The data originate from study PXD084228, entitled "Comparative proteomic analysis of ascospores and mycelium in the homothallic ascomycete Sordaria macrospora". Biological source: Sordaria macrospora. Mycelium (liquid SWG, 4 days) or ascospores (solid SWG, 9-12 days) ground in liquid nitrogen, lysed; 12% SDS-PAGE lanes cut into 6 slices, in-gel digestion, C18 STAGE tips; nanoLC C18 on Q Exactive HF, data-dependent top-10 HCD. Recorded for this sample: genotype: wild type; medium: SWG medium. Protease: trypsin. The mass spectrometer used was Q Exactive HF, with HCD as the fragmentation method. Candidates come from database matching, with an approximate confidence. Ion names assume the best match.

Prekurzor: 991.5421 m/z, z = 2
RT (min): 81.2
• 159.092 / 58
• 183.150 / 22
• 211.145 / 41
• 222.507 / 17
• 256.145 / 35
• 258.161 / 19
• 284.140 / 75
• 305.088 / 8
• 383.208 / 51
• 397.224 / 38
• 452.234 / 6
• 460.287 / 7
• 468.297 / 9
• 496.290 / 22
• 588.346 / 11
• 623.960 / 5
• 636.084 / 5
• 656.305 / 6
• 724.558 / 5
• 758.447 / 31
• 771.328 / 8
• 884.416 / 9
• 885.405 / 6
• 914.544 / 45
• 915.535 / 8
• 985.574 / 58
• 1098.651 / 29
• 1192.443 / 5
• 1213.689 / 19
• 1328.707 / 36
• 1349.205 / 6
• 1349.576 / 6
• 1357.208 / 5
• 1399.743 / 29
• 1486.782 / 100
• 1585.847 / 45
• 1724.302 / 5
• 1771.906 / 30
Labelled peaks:
y4 460.287
y5 +Q 588.346
y7 +AV 758.447
y9 +GV 914.544
y10 +A 985.574
y11 +I 1098.651
y12 +D 1213.689
y13 +D 1328.707
y14 +A 1399.743
y15 +S 1486.782
y16 +V 1585.847
y17 +W 1771.906
b2 +IP 211.145
b3 +W 397.224
b4 +V 496.290
b8 884.416
y2-H2O 258.161
a2 183.150
a4 468.297
internal PW-CO 256.145
internal PW 284.140
internal PWV 383.208
internal PWVSAD 656.305
immonium W 159.092
Top candidate: IPWVSADDIAGVAVQALTR
Estimated probability: 0.99
Not ruled out: none found
Modified residues: none; Formula: C89H144N24O27; Theoretical neutral mass: 1981.0633 Da; Mass error: +3.2 ppm; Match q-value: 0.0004; Source protein: Uncharacterized protein (SMACR_05172, A0A8S8ZQX4); Precursor neutral mass: 1981.070 Da; Order taken from the database: I1-P2, G11-V12, A13-V14, A16-R19